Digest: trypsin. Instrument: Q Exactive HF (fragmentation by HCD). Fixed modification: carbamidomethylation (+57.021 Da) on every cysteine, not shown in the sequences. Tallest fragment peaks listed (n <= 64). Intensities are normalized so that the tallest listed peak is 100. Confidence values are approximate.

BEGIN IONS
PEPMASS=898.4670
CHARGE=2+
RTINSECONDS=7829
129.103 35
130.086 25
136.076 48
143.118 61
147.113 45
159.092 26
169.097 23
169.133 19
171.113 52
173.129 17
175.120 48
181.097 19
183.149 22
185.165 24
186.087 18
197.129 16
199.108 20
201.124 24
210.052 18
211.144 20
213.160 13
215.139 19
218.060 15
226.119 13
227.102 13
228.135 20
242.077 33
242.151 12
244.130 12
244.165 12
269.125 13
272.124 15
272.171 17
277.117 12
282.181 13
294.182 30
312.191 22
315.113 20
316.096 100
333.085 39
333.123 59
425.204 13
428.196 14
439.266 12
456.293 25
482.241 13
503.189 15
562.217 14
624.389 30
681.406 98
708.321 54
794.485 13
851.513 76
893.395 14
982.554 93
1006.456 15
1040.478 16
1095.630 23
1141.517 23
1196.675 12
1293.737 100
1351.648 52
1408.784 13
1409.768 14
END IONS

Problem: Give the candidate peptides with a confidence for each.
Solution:
* AVGCDPTIMGIGPAPAIR - confident, 99%

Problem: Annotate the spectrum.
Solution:
1293.737	y13
681.406	y7
982.554	y10
851.513	y9
143.118	a2
171.113	b2
175.120	y1
333.085	internal-GCD
294.182	internal-PTI-H2O
624.389	y6
456.293	y4
1095.630	y11
312.191	internal-PTI
228.135	b3
503.189	b5
794.485	y8
282.181	internal-PAI
1408.784	y14
226.119	internal-GPA
1196.675	y12
439.266	y4-NH3

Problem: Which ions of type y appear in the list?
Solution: y1, y4, y6, y7, y8, y9, y10, y11, y12, y13 and y14.